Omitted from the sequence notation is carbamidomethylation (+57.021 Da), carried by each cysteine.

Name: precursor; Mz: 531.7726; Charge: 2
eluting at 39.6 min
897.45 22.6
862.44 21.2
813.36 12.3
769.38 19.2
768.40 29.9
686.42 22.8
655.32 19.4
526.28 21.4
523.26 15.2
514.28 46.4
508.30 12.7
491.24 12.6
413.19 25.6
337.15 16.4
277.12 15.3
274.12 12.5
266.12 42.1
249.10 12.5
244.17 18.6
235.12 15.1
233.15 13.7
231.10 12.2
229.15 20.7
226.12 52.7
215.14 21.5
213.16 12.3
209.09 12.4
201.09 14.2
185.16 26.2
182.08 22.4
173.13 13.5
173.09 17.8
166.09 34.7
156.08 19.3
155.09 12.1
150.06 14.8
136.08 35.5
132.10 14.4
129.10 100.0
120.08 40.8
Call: HQFIENKF
Assignment confidence: high
Modified residues: none
Precursor error: +1.1 ppm
Explained intensity: 27%
Backbone bonds with an ion: 6 of 7
Source protein: Ras-related protein Rab-4B (RAB4B, P61018)
Stretches of unproven order: H1-Q2
Labelled peaks: F immonium 120.08, y(1) 166.09, b(2)-NH3 249.10, b(2) 266.12, b(3) 413.19, precursor-NH3^2+ 523.26, b(4) 526.28, b(5) 655.32, b(6) 769.38, b(7) 897.45

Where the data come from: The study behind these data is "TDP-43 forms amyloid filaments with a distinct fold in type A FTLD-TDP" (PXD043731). The biological material was derived from Homo sapiens. The proteins had been digested by chymotrypsin. The mass spectrometer used was Orbitrap Eclipse, with HCD as the fragmentation method.